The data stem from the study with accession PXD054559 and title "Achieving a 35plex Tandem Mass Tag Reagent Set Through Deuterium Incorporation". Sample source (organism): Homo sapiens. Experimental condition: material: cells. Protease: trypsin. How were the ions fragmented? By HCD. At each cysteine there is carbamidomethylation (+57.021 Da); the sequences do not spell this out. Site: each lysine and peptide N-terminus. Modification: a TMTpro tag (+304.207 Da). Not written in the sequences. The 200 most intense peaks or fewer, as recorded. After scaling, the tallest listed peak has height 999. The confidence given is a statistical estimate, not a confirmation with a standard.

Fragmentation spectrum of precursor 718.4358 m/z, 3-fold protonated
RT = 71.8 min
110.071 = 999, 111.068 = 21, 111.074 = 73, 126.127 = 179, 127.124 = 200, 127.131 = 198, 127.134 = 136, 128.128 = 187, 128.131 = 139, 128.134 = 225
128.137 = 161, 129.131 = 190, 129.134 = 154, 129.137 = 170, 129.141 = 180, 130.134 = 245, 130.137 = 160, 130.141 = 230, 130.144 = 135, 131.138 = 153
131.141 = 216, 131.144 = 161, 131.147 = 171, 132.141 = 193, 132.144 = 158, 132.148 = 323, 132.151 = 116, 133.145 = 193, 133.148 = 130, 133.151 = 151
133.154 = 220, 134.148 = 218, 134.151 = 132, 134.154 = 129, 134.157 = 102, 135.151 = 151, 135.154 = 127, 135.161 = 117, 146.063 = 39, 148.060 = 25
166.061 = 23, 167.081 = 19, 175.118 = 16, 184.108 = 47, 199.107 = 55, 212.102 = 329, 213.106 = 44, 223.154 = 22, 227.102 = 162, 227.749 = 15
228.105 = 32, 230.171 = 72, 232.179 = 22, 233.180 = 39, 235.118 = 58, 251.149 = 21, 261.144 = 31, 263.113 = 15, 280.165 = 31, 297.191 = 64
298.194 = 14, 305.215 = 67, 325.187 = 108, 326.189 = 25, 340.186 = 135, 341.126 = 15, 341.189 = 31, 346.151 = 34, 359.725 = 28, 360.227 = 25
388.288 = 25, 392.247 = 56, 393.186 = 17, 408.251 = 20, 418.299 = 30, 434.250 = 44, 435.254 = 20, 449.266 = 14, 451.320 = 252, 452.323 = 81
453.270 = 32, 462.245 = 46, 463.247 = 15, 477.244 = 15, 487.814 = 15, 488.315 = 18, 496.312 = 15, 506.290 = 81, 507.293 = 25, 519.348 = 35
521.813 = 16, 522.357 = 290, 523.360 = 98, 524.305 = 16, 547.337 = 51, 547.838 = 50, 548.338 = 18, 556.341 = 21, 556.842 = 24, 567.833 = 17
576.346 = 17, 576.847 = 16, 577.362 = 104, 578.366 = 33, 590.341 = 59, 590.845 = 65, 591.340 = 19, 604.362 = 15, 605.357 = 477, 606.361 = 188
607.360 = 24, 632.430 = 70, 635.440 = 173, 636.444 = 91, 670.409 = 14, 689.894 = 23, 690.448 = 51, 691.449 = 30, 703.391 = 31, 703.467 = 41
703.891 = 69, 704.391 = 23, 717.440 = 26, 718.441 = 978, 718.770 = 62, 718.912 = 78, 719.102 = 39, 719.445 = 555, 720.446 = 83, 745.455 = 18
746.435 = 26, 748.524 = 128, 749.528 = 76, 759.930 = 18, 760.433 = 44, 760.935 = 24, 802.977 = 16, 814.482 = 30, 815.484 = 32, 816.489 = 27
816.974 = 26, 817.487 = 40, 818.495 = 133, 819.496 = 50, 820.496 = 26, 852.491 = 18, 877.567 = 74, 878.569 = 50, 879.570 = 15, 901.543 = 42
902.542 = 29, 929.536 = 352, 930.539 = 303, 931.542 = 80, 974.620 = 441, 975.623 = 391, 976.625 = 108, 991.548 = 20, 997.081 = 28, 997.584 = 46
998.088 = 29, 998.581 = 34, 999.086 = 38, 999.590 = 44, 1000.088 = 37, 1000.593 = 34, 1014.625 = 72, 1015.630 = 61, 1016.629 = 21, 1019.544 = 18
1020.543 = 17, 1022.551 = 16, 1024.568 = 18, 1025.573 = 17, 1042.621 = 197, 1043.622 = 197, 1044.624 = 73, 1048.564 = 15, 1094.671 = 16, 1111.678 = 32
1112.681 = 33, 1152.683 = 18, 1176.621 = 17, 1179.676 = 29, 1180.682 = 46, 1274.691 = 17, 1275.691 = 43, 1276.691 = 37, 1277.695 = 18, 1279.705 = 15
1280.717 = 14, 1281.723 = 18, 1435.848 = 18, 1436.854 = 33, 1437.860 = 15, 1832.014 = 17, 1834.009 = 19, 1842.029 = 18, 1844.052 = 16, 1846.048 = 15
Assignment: SGGVLPNIHPELLAK
Estimated probability: 0.99
Formula: C86[13C]14H167N21[15N]4O26 | Calculated monoisotopic mass: 2152.2865 Da | Precursor error: -0.4 ppm | Intensity explained: 76% | Cleavages seen: 13 of 14 | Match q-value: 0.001 | Taxon: Homo sapiens
Interpreted peaks: 110.071 = immonium H, 111.074 = immonium H isotope, 126.127 = reporter ion, 127.124 = reporter ion, 127.131 = reporter ion, 127.134 = reporter ion, 128.128 = reporter ion, 128.131 = reporter ion, 128.134 = reporter ion, 128.137 = reporter ion, 129.131 = reporter ion, 129.134 = reporter ion, 129.137 = reporter ion, 129.141 = reporter ion, 130.134 = reporter ion, 130.137 = reporter ion, 130.141 = reporter ion, 130.144 = reporter ion, 131.138 = reporter ion, 131.141 = reporter ion, 131.144 = reporter ion, 131.147 = reporter ion, 132.141 = reporter ion, 132.144 = reporter ion, 132.148 = reporter ion, 132.151 = reporter ion, 133.145 = reporter ion, 133.148 = reporter ion, 133.151 = reporter ion, 133.154 = reporter ion, 134.148 = reporter ion, 134.151 = reporter ion, 134.154 = reporter ion, 134.157 = reporter ion, 135.151 = reporter ion, 135.154 = reporter ion, 135.161 = reporter ion, 184.108 = int. PN-CO, 199.107 = int. PE-CO, 212.102 = int. PN, 213.106 = int. PN isotope, 223.154 = int. IH-CO, 227.102 = int. PE, 228.105 = int. PE isotope, 235.118 = int. HP, 251.149 = int. IH, 305.215 = cleaved tag, 325.187 = int. LPN, 326.189 = int. LPN isotope, 340.186 = int. PEL, 341.189 = int. PEL isotope, 392.247 = b1, 449.266 = b2, 451.320 = y1, 452.323 = y1 isotope, 453.270 = int. PELL, 462.245 = int. PNIH, 463.247 = int. PNIH isotope, 477.244 = int. IHPE, 487.814 = y6^2, 488.315 = y6^2 isotope, 506.290 = b3, 507.293 = b3 isotope, 522.357 = y2, 523.360 = y2 isotope, 524.305 = int. PELLA, 547.337 = y7-H2O^2, 547.838 = y7-H2O^2 isotope, 548.338 = y7-H2O^2 2nd isotope, 556.341 = y7^2, 556.842 = y7^2 isotope, 577.362 = a4, 578.366 = a4 isotope, 590.341 = b9^2, 590.845 = b9^2 isotope, 605.357 = b4, 606.361 = b4 isotope, 607.360 = b4 2nd isotope, 635.440 = y3, 636.444 = y3 isotope, 703.391 = b11^2, 748.524 = y4, 749.528 = y4 isotope, 759.930 = b12^2, 877.567 = y5, 878.569 = y5 isotope, 879.570 = y5 2nd isotope, 901.543 = a7, 902.542 = a7 isotope, 929.536 = b7, 930.539 = b7 isotope, 931.542 = b7 2nd isotope, 974.620 = y6, 975.623 = y6 isotope, 976.625 = y6 2nd isotope, 1014.625 = a8, 1015.630 = a8 isotope, 1016.629 = a8 2nd isotope, 1042.621 = b8, 1043.622 = b8 isotope, 1044.624 = b8 2nd isotope, 1111.678 = y7, 1112.681 = y7 isotope, 1179.676 = b9, 1435.848 = y10